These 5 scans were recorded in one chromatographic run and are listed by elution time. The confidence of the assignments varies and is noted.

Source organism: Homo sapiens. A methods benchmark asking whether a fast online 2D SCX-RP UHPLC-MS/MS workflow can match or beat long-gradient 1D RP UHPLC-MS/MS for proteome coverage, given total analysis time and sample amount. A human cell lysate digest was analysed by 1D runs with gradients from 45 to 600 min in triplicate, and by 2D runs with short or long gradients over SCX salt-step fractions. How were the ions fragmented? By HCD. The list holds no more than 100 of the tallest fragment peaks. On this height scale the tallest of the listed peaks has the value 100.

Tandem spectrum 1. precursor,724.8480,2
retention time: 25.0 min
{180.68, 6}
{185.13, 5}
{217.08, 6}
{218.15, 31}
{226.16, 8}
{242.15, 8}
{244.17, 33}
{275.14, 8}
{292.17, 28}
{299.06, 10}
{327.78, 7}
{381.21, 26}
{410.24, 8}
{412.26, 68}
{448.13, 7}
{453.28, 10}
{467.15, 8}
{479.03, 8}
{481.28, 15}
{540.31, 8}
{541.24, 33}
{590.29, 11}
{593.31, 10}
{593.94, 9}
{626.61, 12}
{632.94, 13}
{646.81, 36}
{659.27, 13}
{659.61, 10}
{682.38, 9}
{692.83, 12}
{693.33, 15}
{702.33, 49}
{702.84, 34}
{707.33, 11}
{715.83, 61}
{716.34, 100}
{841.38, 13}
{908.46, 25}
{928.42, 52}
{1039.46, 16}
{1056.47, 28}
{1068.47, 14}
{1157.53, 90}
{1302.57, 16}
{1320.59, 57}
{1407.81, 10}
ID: KYTQSNSVC[+57.0215]YAK, 99%
Mods: carbamidomethylation on C9; Monoisotopic mass: 1447.6766 Da; Cleavages seen: 9 of 11
Peaks accounted for: 218.15 (y2); 275.14 (b2-NH3); 292.17 (b2); 381.21 (y3); 541.24 (y4); 590.29 (b5-H2O); 715.83 (prec-H2O(2+)); 841.38 (y7); 908.46 (b8); 928.42 (y8); 1039.46 (y9-NH3); 1056.47 (y9); 1068.47 (b9); 1157.53 (y10); 1302.57 (b11); 1320.59 (y11)

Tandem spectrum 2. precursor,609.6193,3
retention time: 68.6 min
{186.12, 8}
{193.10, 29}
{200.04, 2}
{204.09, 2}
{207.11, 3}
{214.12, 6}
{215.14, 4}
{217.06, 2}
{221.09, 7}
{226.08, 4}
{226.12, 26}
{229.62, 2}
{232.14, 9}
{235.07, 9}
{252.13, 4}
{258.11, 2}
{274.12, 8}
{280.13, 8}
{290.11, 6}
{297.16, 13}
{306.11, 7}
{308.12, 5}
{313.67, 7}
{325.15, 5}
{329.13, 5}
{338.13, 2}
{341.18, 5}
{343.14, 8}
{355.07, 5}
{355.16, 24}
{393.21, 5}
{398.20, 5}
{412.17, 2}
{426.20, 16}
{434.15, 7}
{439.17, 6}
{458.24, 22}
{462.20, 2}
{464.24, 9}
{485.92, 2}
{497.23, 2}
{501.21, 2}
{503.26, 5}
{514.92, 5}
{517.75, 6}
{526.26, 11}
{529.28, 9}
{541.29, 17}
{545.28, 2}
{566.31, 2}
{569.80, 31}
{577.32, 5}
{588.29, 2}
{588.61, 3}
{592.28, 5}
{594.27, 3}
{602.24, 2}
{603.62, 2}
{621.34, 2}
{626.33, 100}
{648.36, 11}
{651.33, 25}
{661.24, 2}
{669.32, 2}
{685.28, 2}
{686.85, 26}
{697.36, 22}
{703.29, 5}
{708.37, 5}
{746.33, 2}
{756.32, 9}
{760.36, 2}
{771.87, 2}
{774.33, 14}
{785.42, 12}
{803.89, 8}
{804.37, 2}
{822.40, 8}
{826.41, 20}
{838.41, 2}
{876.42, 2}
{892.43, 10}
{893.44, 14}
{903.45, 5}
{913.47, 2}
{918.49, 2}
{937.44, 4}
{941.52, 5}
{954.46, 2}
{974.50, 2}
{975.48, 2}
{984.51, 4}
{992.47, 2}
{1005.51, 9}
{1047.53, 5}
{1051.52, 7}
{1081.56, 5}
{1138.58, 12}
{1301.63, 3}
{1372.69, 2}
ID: GYSM[+15.9949]AYGPAQHAISTEK, 99%
Mods: oxidation on M4; Monoisotopic mass: 1825.8305 Da; Cleavages seen: 12 of 16
Peaks accounted for: 193.10 (a2); 221.09 (b2); 226.12 (internal-GPA); 280.13 (a3); 290.11 (b3-H2O); 297.16 (internal-PAQ); 306.11 (internal-SM[+15.9949]A); 308.12 (b3); 393.21 (y7(2+)); 439.17 (internal-M[+15.9949]AYG); 462.20 (b5-CH4SO); 464.24 (y4); 541.29 (y10(2+)); 569.80 (y11(2+)); 577.32 (y5); 603.62 (prec-H2O(3+)); 648.36 (y6); 651.33 (y12(2+)); 686.85 (y13(2+)); 760.36 (y14(2+)); 785.42 (y7); 803.89 (y15(2+)); 913.47 (y8); 984.51 (y9); 1081.56 (y10); 1138.58 (y11); 1301.63 (y12); 1372.69 (y13)

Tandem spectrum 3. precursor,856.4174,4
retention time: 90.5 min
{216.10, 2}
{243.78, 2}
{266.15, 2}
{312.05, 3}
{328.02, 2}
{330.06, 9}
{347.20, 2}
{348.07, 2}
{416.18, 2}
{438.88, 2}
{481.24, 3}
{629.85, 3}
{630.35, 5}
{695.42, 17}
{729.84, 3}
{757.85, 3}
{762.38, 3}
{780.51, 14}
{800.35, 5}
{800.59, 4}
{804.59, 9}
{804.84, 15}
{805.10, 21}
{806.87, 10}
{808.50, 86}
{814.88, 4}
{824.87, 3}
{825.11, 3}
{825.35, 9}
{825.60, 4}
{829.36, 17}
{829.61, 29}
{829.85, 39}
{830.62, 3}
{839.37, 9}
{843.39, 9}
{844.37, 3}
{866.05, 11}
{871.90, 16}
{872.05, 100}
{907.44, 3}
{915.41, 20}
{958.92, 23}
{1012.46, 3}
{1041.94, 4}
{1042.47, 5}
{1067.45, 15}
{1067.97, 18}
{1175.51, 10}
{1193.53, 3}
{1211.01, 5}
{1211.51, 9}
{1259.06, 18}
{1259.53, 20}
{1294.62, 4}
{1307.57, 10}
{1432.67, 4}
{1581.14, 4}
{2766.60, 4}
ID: GSRLPLALPPASQGC[+57.0215]SSGGGGGGGGGSSAGGSGNSRPPR as its M+1 isotope, 80% or GSRLPLALPPASQ[+0.9840]GC[+57.0215]SSGGGGGGGGGSSAGGSGNSRPPR, 10%
A deamidated peptide is hard to tell from a heavier isotope of the unmodified one.
Peaks accounted for (first sequence): 216.10 (internal-SQ); 266.15 (internal-PPA); 481.24 (internal-PPASQ); 695.42 (b7); 757.85 (y18(2+)); 780.51 (a8); 808.50 (b8); 814.88 (y20(2+)); 843.39 (y21(2+)); 871.90 (y22(2+)); 872.05 (y31(3+)); 915.41 (y23(2+)); 958.92 (y24(2+)); 1067.45 (y26(2+)); 1307.57 (y31(2+))

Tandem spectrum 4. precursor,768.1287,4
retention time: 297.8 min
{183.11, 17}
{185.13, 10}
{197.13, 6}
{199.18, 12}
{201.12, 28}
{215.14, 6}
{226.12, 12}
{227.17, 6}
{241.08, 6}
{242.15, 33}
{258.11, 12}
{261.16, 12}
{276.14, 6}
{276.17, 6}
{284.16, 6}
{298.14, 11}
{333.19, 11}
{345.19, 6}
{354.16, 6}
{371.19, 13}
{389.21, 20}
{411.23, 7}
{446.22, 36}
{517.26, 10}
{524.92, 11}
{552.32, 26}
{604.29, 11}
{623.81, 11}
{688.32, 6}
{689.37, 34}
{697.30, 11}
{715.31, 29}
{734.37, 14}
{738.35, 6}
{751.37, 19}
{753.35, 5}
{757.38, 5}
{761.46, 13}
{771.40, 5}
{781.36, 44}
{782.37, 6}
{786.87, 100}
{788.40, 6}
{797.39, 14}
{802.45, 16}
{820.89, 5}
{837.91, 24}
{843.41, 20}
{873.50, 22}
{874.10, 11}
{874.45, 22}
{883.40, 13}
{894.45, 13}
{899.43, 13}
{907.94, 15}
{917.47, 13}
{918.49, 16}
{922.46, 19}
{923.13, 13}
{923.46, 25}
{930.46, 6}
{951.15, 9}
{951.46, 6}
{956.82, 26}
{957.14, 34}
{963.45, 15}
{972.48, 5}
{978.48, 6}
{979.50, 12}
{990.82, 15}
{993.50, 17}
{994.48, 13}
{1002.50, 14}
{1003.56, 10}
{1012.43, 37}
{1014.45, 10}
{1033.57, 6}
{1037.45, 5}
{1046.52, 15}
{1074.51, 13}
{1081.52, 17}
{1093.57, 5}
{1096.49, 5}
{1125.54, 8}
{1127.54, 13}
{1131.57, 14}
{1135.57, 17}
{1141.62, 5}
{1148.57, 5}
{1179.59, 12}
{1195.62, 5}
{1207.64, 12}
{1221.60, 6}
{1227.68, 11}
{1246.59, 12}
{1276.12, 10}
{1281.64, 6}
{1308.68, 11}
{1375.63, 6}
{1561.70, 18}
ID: VTTFVNHPQVSALLGEEDEEALHYLTR as its M+1 isotope, 50% or VTTFVN[+0.9840]HPQVSALLGEEDEEALHYLTR, 35%
A deamidated peptide is hard to tell from a heavier isotope of the unmodified one.
Peaks accounted for (first sequence): 183.11 (b2-H2O); 201.12 (b2); 276.17 (y2); 284.16 (b3-H2O); 345.19 (y5(2+)); 552.32 (y4); 623.81 (y10(2+)); 688.32 (y11(2+)); 689.37 (y5); 757.38 (y20(3+)); 781.36 (y13(2+)); 782.37 (b7-NH3); 802.45 (y6); 837.91 (y14(2+)); 873.50 (y7); 874.10 (y23(3+)); 894.45 (y15(2+)); 923.13 (y24(3+)); 923.46 (y24(3+) isotope); 956.82 (y25(3+)); 1125.54 (b21-NH3(2+)); 1131.57 (y9); 1135.57 (y20(2+)); 1246.59 (y10); 1281.64 (b12); 1375.63 (y11); 1561.70 (y13)

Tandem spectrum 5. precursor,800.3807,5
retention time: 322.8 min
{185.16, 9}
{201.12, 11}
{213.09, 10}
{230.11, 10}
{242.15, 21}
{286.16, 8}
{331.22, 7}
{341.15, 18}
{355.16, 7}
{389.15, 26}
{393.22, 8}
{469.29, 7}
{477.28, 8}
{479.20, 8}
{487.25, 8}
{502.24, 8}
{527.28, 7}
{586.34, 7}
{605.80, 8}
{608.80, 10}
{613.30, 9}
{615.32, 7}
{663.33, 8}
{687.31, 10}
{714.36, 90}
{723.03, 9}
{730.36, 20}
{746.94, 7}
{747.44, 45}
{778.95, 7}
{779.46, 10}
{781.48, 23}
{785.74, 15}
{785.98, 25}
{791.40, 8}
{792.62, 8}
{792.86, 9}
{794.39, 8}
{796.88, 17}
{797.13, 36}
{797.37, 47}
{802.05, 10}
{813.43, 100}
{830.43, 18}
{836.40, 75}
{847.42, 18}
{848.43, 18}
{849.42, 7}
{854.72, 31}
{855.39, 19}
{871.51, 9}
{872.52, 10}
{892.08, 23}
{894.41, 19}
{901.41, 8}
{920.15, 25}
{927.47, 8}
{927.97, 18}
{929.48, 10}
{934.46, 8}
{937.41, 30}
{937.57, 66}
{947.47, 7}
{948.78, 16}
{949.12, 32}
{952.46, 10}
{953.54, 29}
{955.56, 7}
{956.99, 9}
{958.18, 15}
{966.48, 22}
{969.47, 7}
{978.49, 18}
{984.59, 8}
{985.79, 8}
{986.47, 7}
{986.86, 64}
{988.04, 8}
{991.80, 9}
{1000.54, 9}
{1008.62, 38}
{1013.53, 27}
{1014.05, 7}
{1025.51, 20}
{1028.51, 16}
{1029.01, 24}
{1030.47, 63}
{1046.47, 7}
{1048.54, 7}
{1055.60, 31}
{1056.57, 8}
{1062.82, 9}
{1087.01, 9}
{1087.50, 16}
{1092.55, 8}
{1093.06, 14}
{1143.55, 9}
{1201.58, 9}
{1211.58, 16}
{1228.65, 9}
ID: IMRPTDVPDQ[+0.9840]GLLC[+57.0215]DLLWSDPDKDVQGWGENDRGV, 50% or IMRPTDVPDQGLLC[+57.0215]DLLWSDPDKDVQGWGENDRGV as its M+1 isotope, 40%
A deamidated peptide is hard to tell from a heavier isotope of the unmodified one.
Peaks accounted for (first sequence): 201.12 (b3(2+)); 389.15 (internal-WSD); 502.24 (internal-LLC[+57.0215]D); 608.80 (y11(2+)); 687.31 (y18(3+)); 714.36 (b6); 730.36 (y13(2+)); 813.43 (b7); 836.40 (y15(2+)); 892.08 (y23(3+)); 937.41 (y17(2+)); 948.78 (y25(3+)); 949.12 (y25(3+) isotope); 991.80 (y26(3+)); 1025.51 (b9); 1030.47 (y18(2+)); 1087.01 (y19(2+)); 1087.50 (y19(2+) isotope); 1143.55 (y20(2+)); 1211.58 (b11)